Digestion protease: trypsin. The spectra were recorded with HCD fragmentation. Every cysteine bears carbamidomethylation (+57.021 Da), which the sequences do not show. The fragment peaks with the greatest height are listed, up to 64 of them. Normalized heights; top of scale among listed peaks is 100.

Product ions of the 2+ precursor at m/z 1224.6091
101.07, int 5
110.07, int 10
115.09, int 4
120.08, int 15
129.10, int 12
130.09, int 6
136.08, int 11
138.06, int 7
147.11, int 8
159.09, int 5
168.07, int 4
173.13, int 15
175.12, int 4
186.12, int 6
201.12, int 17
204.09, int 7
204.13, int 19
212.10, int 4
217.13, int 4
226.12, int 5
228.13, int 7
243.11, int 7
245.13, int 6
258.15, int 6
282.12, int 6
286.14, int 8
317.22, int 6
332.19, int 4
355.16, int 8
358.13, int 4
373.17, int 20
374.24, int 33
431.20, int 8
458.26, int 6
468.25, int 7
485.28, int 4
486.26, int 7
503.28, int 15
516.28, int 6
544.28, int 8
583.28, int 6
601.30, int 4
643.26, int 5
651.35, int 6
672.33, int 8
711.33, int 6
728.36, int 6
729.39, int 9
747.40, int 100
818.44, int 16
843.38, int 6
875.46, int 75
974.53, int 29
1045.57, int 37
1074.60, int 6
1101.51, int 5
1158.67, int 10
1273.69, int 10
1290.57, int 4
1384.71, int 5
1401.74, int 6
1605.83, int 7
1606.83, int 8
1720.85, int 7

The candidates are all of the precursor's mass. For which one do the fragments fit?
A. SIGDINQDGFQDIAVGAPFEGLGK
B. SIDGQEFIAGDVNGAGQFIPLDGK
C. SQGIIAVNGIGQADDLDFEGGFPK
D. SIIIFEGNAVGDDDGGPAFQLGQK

Choice A (SIGDINQDGFQDIAVGAPFEGLGK). Counting the matched b and y ions gives 21 for A, 6 for B, 1 for C and 3 for D.

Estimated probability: 99%
Peak identities:
147.11: y1
204.13: y2
317.22: y3
374.24: y4
503.28: y5
747.40: y7
818.44: y8
875.46: y9
974.53: y10
1045.57: y11
1273.69: y13
1401.74: y14
1605.83: y16
1720.85: y17
201.12: b2
258.15: b3
373.17: b4
486.26: b5
728.36: b7
843.38: b8
1290.57: b12
129.10: y1-H2O
130.09: y1-NH3
186.12: y2-H2O
485.28: y5-H2O
1384.71: y14-NH3
355.16: b4-H2O
468.25: b5-H2O
711.33: b7-NH3
173.13: a2
458.26: a5
217.13: internal PF-CO
226.12: internal GAP
228.13: internal IN
243.11: internal NQ
245.13: internal PF
286.14: internal IGD
431.20: internal PFEG
544.28: internal PFEGL
601.30: internal PFEGLG
101.07: Q immonium
120.08: F immonium
1606.83: y16 isotope